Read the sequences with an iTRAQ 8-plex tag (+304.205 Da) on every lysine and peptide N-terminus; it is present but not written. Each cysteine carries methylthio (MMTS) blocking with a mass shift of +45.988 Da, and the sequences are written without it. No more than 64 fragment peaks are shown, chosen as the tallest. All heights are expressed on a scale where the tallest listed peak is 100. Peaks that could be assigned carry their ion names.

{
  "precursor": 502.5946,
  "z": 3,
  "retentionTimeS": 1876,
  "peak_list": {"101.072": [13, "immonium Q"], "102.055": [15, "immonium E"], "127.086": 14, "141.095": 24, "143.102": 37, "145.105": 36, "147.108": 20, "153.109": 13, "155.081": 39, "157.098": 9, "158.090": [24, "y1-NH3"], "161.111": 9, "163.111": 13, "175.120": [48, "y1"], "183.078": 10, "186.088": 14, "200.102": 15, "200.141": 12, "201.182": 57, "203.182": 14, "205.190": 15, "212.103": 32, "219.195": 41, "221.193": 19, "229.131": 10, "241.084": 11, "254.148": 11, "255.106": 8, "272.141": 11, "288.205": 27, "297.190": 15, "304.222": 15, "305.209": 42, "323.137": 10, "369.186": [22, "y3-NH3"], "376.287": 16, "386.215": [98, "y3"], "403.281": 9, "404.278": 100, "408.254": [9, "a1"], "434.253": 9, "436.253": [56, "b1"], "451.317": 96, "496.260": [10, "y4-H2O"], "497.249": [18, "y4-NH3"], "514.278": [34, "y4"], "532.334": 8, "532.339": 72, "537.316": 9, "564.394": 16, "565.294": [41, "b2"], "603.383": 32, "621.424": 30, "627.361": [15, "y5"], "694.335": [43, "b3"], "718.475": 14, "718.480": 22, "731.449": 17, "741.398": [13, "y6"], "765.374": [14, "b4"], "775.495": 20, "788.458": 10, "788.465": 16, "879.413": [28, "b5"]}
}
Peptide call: MEEANIQPNR
Match probability: 0.99
Modified residues: only the fixed ones
Molecular formula: C55[13C]7H104N19[15N]O21S
Calculated mass: 1504.7611 Da
Matched intensity: 31%
Bond coverage: 8 of 9
Source protein: Leucine-rich PPR motif-containing protein, mitochondrial (LRPPRC, P42704)
Position in protein: 188-197
Observed mass: 1504.762 Da

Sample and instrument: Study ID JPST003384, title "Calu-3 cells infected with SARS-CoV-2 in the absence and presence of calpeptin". The sample was obtained from Homo sapiens. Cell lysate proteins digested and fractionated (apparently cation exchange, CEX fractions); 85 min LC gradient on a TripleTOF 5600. Sample conditions: strain: Calu-3; material: cells. The peptides come from proteins digested with trypsin. The instrument used was TripleTOF 5600.